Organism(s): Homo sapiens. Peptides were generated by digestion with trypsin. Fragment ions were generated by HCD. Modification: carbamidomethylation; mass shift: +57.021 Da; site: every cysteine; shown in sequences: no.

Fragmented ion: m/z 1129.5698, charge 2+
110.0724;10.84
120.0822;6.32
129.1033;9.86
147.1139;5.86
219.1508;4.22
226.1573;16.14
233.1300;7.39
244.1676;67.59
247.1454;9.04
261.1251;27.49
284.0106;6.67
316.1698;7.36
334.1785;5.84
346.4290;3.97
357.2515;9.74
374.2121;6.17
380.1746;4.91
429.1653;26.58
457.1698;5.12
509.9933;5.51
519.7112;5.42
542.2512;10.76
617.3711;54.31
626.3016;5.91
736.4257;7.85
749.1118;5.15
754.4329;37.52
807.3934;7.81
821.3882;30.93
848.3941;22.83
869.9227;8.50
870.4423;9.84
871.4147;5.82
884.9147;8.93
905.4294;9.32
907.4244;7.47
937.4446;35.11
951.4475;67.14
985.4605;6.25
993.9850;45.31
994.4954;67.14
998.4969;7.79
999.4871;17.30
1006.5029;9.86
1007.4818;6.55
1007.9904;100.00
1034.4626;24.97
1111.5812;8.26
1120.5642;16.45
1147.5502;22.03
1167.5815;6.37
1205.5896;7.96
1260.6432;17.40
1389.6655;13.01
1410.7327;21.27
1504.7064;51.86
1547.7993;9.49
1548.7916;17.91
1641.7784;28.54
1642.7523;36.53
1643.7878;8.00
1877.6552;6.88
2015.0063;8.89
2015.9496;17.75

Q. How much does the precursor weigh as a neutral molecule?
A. 2257.125 Da [(m/z − 1.00728) × 2].

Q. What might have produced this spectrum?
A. VFSFTEHGELLEDHPYIPK (very high)

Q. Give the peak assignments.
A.
110.0724,immonium H
120.0822,immonium F
129.1033,y(1)-18
147.1139,y(1)
219.1508,a(2)
226.1573,y(2)-18
233.1300,int(PY-28)
244.1676,y(2)
247.1454,b(2)
261.1251,int(PY)
316.1698,b(3)-18
334.1785,b(3)
357.2515,y(3)
374.2121,int(PYI)
617.3711,y(5)
754.4329,y(6)
821.3882,b(14)^2+
848.3941,b(7)
869.9227,b(15)^2+
905.4294,b(8)
951.4475,b(16)^2+
998.4969,y(8)
1006.5029,y(17)^2+
1007.9904,b(17)^2+
1034.4626,b(9)
1111.5812,y(9)
1120.5642,p-18^2+
1147.5502,b(10)
1260.6432,b(11)
1389.6655,b(12)
1410.7327,y(12)
1504.7064,b(13)
1547.7993,y(13)
1641.7784,b(14)

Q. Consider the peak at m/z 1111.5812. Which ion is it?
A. mz=1111.5812; ion=y(9); description=the last 9 residues (LEDHPYIPK), charge 1+

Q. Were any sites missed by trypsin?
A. None were missed.

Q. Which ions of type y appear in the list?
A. y1, y2, y3, y5, y6, y8, y9, y12, y13 and y17.